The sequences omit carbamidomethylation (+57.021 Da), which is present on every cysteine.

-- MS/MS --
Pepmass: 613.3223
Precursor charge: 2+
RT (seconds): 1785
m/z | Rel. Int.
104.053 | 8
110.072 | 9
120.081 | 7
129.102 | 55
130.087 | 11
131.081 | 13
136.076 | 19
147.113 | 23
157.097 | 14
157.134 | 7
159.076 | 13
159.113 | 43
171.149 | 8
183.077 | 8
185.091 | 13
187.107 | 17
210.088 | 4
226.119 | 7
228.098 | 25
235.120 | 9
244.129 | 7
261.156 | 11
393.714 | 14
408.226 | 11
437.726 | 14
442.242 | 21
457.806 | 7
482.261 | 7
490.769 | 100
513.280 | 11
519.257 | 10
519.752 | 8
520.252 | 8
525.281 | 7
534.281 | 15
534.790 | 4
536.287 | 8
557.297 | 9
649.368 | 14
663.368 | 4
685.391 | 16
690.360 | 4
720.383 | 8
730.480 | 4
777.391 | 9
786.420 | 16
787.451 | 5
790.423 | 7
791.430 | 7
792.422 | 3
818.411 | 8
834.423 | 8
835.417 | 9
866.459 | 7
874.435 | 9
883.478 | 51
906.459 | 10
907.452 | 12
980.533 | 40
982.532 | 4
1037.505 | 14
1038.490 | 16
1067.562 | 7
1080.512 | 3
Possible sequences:
- ASSPPHLQFNK - 0.99
Calculated monoisotopic mass: 1224.6251 Da | Precursor mass error: +4.0 ppm | Intensity explained: 64% | Measured neutral mass: 1224.630 Da
Labelled peaks:
* 110.072 = immonium H
* 120.081 = immonium F
* 129.102 = y1-18
* 130.087 = y1-17
* 131.081 = a2
* 147.113 = y1
* 157.097 = SP-28 internal
* 159.076 = b2
* 185.091 = SP internal
* 228.098 = b3-18
* 235.120 = PH internal
* 244.129 = y2-17
* 261.156 = y2
* 393.714 = y6^2
* 408.226 = y3
* 442.242 = y7^2
* 482.261 = y8-17^2
* 490.769 = y8^2
* 519.257 = y4-17
* 525.281 = y9-18^2
* 534.281 = y9^2
* 536.287 = y4
* 649.368 = y5
* 690.360 = b7
* 720.383 = PPHLQF internal
* 786.420 = y6
* 790.423 = a8
* 818.411 = b8
* 866.459 = y7-17
* 883.478 = y7
* 980.533 = y8
* 1067.562 = y9

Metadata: The sample was prepared from Homo sapiens. Sample details: strain: SUP-B15; material: cells; extract: HLA class I bound peptides (immunoprecipitation); method: Q Exactive. Fragmentation technique: HCD.